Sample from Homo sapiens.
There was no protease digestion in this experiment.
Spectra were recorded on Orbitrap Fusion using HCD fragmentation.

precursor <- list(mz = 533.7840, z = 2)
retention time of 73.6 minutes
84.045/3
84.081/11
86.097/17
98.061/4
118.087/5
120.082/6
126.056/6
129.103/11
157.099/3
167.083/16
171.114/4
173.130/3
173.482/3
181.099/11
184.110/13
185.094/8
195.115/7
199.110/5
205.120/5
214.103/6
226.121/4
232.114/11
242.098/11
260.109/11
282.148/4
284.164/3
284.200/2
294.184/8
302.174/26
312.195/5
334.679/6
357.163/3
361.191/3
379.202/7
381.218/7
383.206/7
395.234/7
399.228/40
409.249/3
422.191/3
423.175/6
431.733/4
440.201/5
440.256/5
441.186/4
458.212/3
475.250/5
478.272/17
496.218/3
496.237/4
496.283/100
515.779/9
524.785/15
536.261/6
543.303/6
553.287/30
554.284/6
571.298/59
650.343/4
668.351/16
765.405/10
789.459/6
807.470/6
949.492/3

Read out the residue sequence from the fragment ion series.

With a charge of 2+, the precursor at m/z 533.7840 amounts to 1065.553 Da as a neutral molecule.

y series from the C-terminal end, starting value H2O + H+ (19.018):
y1 118.087: +99.069 = V
y2 205.120: +87.033 = S
y3 302.174: +97.054 = P
y4 399.228: +97.054 = P
y5 496.283: +97.055 = P
y ion 807.470: +311.187 = a stretch that the mass alone does not identify
Gap from the last y ion to MH+: 259.09 = a gap consistent with C + R, or M + Q

Starting from a proton (1.007), the b series reads from the N-terminus:
b2 260.109: +259.102 = a gap consistent with C + R, or M + Q
b3 357.163: +97.054 = P
b4 458.212: +101.049 = T
b5 571.298: +113.086 = L/I
b6 668.351: +97.053 = P
b7 765.405: +97.054 = P
b9 949.492: +184.087 = a gap consistent with P + S
Subtracting water and the last b ion from MH+: 99.06 = V

So far the sequence reads <gap 259.102>PTLPPPSV, with masses in place of the unread parts. Read L as L or I.

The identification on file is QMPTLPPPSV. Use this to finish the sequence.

The gap of 259.102 is QM, calculated 259.099.
The whole peptide comes to 1065.553 Da, against 1065.553 measured.

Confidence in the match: very high, 99%
Ion assignments:
118.09	y1
205.12	y2
302.17	y3
399.23	y4
496.28	y5
807.47	y8
260.11	b2
357.16	b3
458.21	b4
571.30	b5
668.35	b6
765.41	b7
949.49	b9
284.16	y3-18
381.22	y4-18
478.27	y5-18
789.46	y8-18
242.10	b2-18
440.20	b4-18
441.19	b4-17
553.29	b5-18
650.34	b6-18
232.11	a2
543.30	a5
524.79	precursor-18^2+
157.10	internal PS-28
167.08	internal PS-18
171.11	internal PT-28
181.10	internal PT-18
185.09	internal PS
195.12	internal PP
199.11	internal PT
282.15	internal PPS
294.18	internal PTL-18
312.20	internal PTL
379.20	internal PPPS
409.25	internal PTLP
84.05	imm. Q-17
86.10	imm. L/I